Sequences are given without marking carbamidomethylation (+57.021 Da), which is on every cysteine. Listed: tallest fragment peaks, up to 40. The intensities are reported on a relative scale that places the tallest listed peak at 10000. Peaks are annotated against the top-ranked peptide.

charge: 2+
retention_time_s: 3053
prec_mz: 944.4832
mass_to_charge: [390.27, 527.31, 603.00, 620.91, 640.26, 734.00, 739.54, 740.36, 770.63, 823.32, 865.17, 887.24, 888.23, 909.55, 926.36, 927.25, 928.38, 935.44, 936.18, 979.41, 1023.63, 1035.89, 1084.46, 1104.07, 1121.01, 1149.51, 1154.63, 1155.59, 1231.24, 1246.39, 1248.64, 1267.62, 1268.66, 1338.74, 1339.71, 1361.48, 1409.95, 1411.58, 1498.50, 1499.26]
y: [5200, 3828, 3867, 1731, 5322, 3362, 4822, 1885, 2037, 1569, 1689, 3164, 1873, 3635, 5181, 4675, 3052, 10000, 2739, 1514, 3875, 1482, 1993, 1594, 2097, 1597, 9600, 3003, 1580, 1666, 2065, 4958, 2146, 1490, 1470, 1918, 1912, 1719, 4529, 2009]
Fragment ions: y4 (390.27), y5 (527.31), y6 (640.26), y7 (739.54), y9 (909.55), y10 (1023.63), y11 (1154.63), y12 (1267.62), y13 (1338.74), y14 (1409.95), b8 (865.17), b9 (979.41), b11 (1149.51), b12 (1248.64), b13 (1361.48), parent-H2O(2+) (935.44), y7+i (740.36), y11+i (1155.59), y12+i (1268.66), y13+i (1339.71)
Possible sequences:
1. EFAMAAIMNGIVLHGGTR 99%
Chemical formula: C82H134N24O23S2
Calculated monoisotopic mass: 1886.9495 Da
Mass error: +1.2 ppm
Intensity explained: 58%
Backbone bonds with an ion: 10 of 17
Organism: Trichococcus patagoniensis
Order not shown by the fragments: E1-M4, G10-I11, G15-R18

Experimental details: Origin (species): Trichococcus patagoniensis. Conditions of this sample: strain: DSM 18806T; material: cells; treatment: growth at 30 °C; extract: French press lysate, in-gel tryptic digest; fraction: gel slice a. The digest was prepared with trypsin. MS instrument: LTQ Orbitrap | fragmentation: CID. MS2 resolution: low (0.5 m/z tolerance).